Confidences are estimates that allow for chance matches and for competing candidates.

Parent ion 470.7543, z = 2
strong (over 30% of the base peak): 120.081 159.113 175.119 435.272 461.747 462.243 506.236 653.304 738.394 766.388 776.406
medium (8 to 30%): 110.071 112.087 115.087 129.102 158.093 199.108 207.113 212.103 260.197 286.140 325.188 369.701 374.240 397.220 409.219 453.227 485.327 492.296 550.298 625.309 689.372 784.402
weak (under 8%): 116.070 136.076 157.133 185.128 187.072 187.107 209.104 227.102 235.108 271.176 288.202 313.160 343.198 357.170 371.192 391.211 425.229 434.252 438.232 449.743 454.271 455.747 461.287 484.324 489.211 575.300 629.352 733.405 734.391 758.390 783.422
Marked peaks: 175.119 = y_1 +R | 288.202 = y_2 +L | 435.272 = y_3 +F | 550.298 = y_4 +D | 397.220 = y_6^2+ +SR | 235.108 = b_2 +FS | 391.211 = b_3 +R | 506.236 = b_4 +D | 653.304 = b_5 +F | 766.388 = b_6 +L | 158.093 = y_1-NH3 | 271.176 = y_2-NH3 | 689.372 = y_5-NH3 | 776.406 = y_6-NH3 | 489.211 = b_4-NH3 | 207.113 = a_2 | 625.309 = a_5 | 738.394 = a_6 | 461.747 = parent-H2O^2+ | 462.243 = parent-NH3^2+ | 112.087 = imm. R-NH3 | 120.081 = imm. F
Peptide: FSRDFLR
How sure: 0.99
PTMs: none; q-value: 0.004; Protein match: Methylmalonyl-CoA mutase (Amuc_1984, B2UNS9); Protein positions: 578-584; Peptide ends: one end was not made by the enzyme

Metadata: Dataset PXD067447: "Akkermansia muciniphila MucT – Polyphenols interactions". Species: Akkermansia muciniphila ATCC BAA-835. Recorded for this sample: strain: MucT (ATCC BAA-835); material: cells; medium: basal medium; treatment: vehicle control; time: 21 h. Cleaved with trypsin. Precursors were fragmented using HCD; instrument: Orbitrap Exploris 480.